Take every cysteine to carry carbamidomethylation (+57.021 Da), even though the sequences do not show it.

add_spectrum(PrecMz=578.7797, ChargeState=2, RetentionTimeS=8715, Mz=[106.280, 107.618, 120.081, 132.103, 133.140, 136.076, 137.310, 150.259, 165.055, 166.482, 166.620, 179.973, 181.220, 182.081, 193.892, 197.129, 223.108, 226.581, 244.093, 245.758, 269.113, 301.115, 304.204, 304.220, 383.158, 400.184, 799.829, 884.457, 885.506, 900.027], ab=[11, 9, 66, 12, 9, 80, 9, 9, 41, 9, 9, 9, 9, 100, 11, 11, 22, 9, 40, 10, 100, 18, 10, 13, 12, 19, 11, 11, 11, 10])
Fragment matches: y1 +Y (182.08); y2 +S (269.11); b2 +NE (244.09); b3 +G (301.12); b4 +V (400.18); b4-17 (383.16); immonium F (120.08); immonium Y (136.08)
Leading candidate: NEGVIEFVSY
Match confidence: firm, 99%
Runners-up: nothing close
Theoretical neutral mass: 1155.5448 Da | Organism: Homo sapiens | Neutral mass: 1155.545 Da | Cleavage: one end was not made by the enzyme | Residues whose order the peaks leave open: N1-E2, I5-V8

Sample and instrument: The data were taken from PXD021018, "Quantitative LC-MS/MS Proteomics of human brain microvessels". Species sampled: Homo sapiens. Sample details: material: brain microvessels; extract: tryptic peptides (FASP). Proteins were cut into peptides with trypsin. MS instrument: Q Exactive HF | fragmentation: HCD.